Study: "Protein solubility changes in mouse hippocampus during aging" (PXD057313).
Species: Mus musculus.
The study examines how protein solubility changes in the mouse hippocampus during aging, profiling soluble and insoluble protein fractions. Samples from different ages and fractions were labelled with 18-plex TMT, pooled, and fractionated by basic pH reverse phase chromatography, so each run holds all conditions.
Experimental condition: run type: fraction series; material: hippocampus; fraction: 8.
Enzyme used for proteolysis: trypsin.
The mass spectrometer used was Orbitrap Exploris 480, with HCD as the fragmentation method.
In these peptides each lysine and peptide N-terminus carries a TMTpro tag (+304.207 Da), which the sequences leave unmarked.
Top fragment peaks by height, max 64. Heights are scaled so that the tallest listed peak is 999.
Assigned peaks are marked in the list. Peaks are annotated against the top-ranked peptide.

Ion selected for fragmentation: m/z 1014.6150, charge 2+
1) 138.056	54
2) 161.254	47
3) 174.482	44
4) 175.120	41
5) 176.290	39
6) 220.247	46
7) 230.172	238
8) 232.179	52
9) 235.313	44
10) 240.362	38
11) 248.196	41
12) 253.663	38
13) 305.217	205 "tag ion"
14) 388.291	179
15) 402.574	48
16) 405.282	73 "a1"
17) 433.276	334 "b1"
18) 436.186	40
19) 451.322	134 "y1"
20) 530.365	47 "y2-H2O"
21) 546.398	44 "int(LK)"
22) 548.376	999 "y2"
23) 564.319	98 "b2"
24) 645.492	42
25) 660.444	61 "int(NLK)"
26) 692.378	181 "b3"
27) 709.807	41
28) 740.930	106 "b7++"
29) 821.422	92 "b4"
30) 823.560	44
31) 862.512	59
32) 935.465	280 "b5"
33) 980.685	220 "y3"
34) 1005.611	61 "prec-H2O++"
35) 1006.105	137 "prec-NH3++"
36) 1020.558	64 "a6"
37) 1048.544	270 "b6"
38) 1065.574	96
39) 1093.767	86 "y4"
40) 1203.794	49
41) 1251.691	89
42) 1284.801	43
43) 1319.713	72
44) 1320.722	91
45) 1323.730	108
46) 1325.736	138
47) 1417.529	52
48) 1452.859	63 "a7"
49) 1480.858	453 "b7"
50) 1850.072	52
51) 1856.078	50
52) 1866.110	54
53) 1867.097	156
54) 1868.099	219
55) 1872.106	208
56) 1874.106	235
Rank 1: QMQENLKPK - 99%
Molecular formula: C71[13C]21H157N17[15N]6O24S; Theoretical neutral mass: 2027.2019 Da; Mass error: +6.7 ppm; Cleavages seen: 8 of 8; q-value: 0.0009; Measured neutral mass: 2027.215 Da; Stretches of unproven order: none